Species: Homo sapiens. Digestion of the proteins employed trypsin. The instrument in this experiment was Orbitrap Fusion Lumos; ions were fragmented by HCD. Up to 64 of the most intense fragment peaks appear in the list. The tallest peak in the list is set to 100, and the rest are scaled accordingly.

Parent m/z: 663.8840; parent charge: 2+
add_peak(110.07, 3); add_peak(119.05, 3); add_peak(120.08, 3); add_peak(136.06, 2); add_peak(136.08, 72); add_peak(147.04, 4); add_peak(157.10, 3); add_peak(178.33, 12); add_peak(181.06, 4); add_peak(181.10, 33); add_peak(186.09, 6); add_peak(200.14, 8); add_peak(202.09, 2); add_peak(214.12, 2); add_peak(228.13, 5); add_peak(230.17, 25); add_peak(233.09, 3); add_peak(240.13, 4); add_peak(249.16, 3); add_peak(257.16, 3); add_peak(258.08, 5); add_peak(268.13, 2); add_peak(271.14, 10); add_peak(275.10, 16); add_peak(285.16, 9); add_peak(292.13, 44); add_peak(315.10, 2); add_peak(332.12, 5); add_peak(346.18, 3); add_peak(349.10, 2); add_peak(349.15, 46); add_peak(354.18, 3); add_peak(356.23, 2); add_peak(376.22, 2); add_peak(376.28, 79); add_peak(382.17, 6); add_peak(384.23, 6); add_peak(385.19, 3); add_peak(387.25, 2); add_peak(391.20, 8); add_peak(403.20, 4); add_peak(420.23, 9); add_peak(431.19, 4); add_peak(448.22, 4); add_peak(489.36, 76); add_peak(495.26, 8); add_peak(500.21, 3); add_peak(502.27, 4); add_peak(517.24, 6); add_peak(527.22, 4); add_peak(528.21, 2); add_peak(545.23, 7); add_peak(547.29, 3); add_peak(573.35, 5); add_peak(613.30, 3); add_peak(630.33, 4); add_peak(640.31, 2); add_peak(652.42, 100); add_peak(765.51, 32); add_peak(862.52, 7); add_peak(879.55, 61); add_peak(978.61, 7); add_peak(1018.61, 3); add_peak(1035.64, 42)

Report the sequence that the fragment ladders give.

A neutral mass of 1325.753 Da follows from the precursor at m/z 663.8840 with charge 2+.

y ions read from the C-terminal end; the starting point is water plus a proton (19.018):
y1 376.28: +357.26 = K(+229.16)
y2 489.36: +113.08 = L/I
y3 652.42: +163.06 = Y
y4 765.51: +113.09 = L/I
y5 879.55: +114.04 = N
y6 978.61: +99.06 = V
y7 1035.64: +57.03 = G
MH+ exceeds the last y ion by 291.12, corresponding to tentatively Q + Y, order unknown

b ions: N-terminus first, starting mass one proton (1.007):
b2 292.13: +291.12 = tentatively Q + Y, order unknown
b3 349.15: +57.02 = G
b4 448.22: +99.07 = V

Partial sequence: <gap 291.12>GVNLYLK[TMT6plex]. L is written for L/I.

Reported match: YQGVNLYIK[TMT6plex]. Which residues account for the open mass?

YQ weighs 291.122, for the gap of 291.12.
Its calculated mass is 1325.755 Da, and the precursor gives 1325.753.

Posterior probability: 0.99
Interpreted peaks: imm(Y) at 136.08; internal GV at 157.10; internal QG at 186.09; internal NL-CO at 200.14; internal VN at 214.12; internal NL at 228.13; whole tag at 230.17; internal GVN at 271.14; b2-NH3 at 275.10; internal QGV at 285.16; b2 at 292.13; b3-NH3 at 332.12; b3 at 349.15; y1 at 376.28; internal GVNL at 384.23; internal NLY at 391.20; a4 at 420.23; b4-NH3 at 431.19; b4 at 448.22; y2 at 489.36; b5-NH3 at 545.23; y3 at 652.42; y4 at 765.51; y5-NH3 at 862.52; y5 at 879.55; y6 at 978.61; y7-NH3 at 1018.61; y7 at 1035.64